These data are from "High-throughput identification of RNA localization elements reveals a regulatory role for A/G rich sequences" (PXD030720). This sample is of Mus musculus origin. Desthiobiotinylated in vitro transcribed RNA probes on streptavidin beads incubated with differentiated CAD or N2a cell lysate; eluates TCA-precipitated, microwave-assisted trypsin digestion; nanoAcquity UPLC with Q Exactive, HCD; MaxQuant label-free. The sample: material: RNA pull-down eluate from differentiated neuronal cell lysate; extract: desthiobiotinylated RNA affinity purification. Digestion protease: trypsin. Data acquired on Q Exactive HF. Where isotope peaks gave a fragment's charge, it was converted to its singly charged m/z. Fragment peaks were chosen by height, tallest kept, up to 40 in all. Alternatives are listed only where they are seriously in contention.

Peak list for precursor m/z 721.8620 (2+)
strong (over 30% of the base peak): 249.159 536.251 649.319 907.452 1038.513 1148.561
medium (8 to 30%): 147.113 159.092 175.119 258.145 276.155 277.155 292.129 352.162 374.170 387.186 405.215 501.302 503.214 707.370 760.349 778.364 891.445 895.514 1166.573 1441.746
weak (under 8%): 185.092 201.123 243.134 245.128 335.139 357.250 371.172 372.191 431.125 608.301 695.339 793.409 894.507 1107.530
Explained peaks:
- 147.113: y1
- 276.155: y2
- 649.319: y5
- 778.364: y6
- 1166.573: y9
- 277.155: b2
- 405.215: b3
- 258.145: y2-H2O
- 387.186: y3-H2O
- 760.349: y6-H2O
- 1148.561: y9-H2O
- 249.159: a2
- 243.134: int(IE)
- 245.128: int(PF)
- 292.129: int(YQ)
- 374.170: int(EPF)
- 503.214: int(EPFE)
Leading candidate: LYQFIEPFEEK (prob. 0.99)
Modifications: none
Elemental formula: C70H99N13O20
Precursor mass error: -2.4 ppm
Share of listed intensity explained: 52%
Bond coverage: 6 of 10
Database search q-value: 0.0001
Neutral mass: 1441.709 Da